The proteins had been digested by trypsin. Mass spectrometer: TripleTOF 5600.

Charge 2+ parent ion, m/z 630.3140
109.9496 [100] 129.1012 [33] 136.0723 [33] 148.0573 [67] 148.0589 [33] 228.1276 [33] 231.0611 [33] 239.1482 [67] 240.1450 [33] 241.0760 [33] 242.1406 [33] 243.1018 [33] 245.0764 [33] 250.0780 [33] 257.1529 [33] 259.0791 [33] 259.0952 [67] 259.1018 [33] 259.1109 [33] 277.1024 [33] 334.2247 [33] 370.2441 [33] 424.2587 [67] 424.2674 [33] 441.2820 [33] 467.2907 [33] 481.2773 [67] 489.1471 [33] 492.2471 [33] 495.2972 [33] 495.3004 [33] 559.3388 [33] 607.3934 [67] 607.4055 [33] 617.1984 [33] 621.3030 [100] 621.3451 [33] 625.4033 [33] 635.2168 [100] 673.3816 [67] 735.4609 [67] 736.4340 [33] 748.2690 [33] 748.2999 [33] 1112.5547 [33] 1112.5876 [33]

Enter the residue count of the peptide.
11 amino acid residues.

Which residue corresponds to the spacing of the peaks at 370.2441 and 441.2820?
Between the peaks lies a gap of 71.0379, matching alanine (A), for which the residue mass is 71.0371.

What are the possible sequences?
QKLAALQDDEE (0.99)

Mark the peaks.
y1 at 148.0589, internal-DD at 231.0611, b2-H2O at 239.1482, internal-DE at 245.0764, y2-H2O at 259.0952, y2 at 277.1024, b3 at 370.2441, b4-NH3 at 424.2587, b4 at 441.2820, y4-H2O at 489.1471, b5-NH3 at 495.2972, b6-H2O at 607.3934, y5-H2O at 617.1984, precursor-H2O++ at 621.3030, b6 at 625.4033, y5 at 635.2168, b7-NH3 at 736.4340, y6 at 748.2999, b10 at 1112.5547

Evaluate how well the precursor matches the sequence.
+7.4 ppm, based on a calculated m/z of 630.3093.

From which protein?
Large ribosomal subunit protein uL18 C-terminal eukaryotes domain-containing protein (CHLRE_14g621450v5, A8HP55), residues 283 to 293.

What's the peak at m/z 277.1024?
The ion at m/z 277.1024 is y2, corresponding to the last 2 residues (EE), charge 1+.

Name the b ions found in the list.
b3, b4, b6 and b10.